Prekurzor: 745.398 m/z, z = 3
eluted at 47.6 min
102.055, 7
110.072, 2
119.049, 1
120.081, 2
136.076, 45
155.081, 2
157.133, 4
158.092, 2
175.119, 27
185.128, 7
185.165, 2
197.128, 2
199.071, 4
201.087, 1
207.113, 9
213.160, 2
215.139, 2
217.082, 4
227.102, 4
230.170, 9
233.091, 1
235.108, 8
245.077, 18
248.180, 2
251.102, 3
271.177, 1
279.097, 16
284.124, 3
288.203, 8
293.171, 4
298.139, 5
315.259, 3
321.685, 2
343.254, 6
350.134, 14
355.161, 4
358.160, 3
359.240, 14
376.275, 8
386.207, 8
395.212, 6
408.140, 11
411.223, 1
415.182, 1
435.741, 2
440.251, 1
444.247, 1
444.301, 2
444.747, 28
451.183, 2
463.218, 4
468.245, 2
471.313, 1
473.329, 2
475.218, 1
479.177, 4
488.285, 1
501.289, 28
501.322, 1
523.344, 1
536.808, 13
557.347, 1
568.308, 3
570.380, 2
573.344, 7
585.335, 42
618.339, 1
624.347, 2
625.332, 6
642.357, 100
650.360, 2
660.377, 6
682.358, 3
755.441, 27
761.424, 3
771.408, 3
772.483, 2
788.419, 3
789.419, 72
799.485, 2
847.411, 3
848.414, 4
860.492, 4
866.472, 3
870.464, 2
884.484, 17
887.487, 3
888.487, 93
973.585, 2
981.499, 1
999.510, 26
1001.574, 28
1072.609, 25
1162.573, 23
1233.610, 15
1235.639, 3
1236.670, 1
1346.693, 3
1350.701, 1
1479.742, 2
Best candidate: (tmt)-ITESEVIAYDELGPEAIR (confidence 0.99)
Theoretical neutral mass: 2233.1681 Da
Bonds covered: 17 of 17
Organism: Oceanidesulfovibrio marinus
Residues the ladder does not order: none
Annotated peaks:
imm. E: 102.06
imm. Y: 136.08
internal GP: 155.08
internal IA-CO: 157.13
y1-NH3: 158.09
y1: 175.12
internal IA: 185.13
internal VI-CO: 185.17
internal ES-H2O: 199.07
internal EA: 201.09
internal AY-CO: 207.11
internal VI: 213.16
internal ES: 217.08
internal PE: 227.10
intact tag: 230.17
internal AY: 235.11
internal DE: 245.08
internal YD-CO: 251.10
y2-NH3: 271.18
internal YD: 279.10
internal GPE: 284.12
y2: 288.20
y5++: 293.17
internal PEA: 298.14
a1: 315.26
y6++: 321.69
b1: 343.25
internal AYD: 350.13
internal GPEA: 355.16
internal DEL: 358.16
y3: 359.24
internal YDE: 408.14
internal PEAI: 411.22
internal DELG: 415.18
b2: 444.30
internal IAYD: 463.22
internal AYDE: 479.18
y4: 488.29
y5-NH3: 568.31
b3: 573.34
y5: 585.34
y6-H2O: 624.35
y6-NH3: 625.33
y6: 642.36
b4: 660.38
y7: 755.44
a5: 761.42
b5-H2O: 771.41
b5: 789.42
a6: 860.49
y8-H2O: 866.47
y8: 884.48
b6: 888.49
y9-H2O: 981.50
y9: 999.51
b7: 1001.57
b8: 1072.61
y10: 1162.57
y11: 1233.61
y12: 1346.69
b10: 1350.70
b11: 1479.74

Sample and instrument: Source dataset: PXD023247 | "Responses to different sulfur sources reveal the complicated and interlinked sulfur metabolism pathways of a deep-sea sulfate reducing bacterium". Sample from Oceanidesulfovibrio marinus. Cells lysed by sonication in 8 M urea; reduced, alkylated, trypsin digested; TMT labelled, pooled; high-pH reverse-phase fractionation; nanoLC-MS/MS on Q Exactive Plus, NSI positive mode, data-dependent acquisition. Experimental condition: run type: fraction series; strain: CS1; material: cells. Peptides were generated by digestion with trypsin. Instrument: Q Exactive Plus (fragmentation by HCD).